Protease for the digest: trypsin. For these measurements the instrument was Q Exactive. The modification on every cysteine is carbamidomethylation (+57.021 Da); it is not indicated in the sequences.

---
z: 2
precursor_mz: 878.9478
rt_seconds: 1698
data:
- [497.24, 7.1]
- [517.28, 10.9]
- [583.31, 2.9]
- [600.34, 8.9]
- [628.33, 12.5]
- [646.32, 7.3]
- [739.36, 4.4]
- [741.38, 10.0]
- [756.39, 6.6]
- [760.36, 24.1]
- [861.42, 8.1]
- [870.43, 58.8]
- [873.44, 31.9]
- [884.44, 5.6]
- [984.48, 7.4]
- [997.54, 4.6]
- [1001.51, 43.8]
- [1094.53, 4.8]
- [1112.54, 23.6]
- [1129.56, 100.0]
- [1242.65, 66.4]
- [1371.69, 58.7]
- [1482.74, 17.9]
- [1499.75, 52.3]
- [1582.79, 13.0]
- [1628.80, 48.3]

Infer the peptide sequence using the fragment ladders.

Precursor m/z 878.9478 at 2+ works out to 1755.881 Da neutral mass.

Here is the y series, read from the C-terminus and starting from water plus a proton (19.018):
y(n) 517.28: +498.26 = a gap of unknown composition
y(n) 646.32: +129.04 = E
y(n) 760.36: +114.04 = N
y(n) 873.44: +113.08 = L/I
y(n) 1001.51: +128.07 = Q
y(n) 1129.56: +128.05 = Q
y(n) 1242.65: +113.09 = L/I
y(n) 1371.69: +129.04 = E
y(n) 1499.75: +128.06 = Q
y(n) 1628.80: +129.05 = E
Last y ion to whole peptide (MH+): 128.09 = K

b-ion ladder, read starting at the N-terminus, from a single proton (1.007):
b(n) 628.33: +627.32 = a gap of unknown composition
b(n) 756.39: +128.06 = Q
b(n) 884.44: +128.05 = Q
b(n) 997.54: +113.10 = L/I
b(n) 1582.79: +585.25 = a gap of unknown composition
Last b -> MH+ - H2O (whole peptide): 156.09 = R

Joining the ladders at b 1582.79 and y 517.28: 342.17 = possibly R + W (order not shown)

Partial sequence: KEQELQQLNE[342.17]R. L is written for L/I.

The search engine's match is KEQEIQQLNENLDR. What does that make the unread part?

NLD weighs 342.154, for the gap of 342.17.
Calculated mass 1755.875 Da; observed 1755.881 Da.

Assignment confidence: firm, 99%
Peak labels: {"517.28": "y4", "646.32": "y5", "760.36": "y6", "873.44": "y7", "1001.51": "y8", "1129.56": "y9", "1242.65": "y10", "1371.69": "y11", "1499.75": "y12", "1628.80": "y13", "628.33": "b5", "756.39": "b6", "884.44": "b7", "997.54": "b8", "1582.79": "b13", "984.48": "y8-NH3", "1112.54": "y9-NH3", "1482.74": "y12-NH3", "741.38": "y12-H2O(2+)", "497.24": "b4-H2O", "739.36": "b6-NH3", "870.43": "precursor-NH3(2+)"}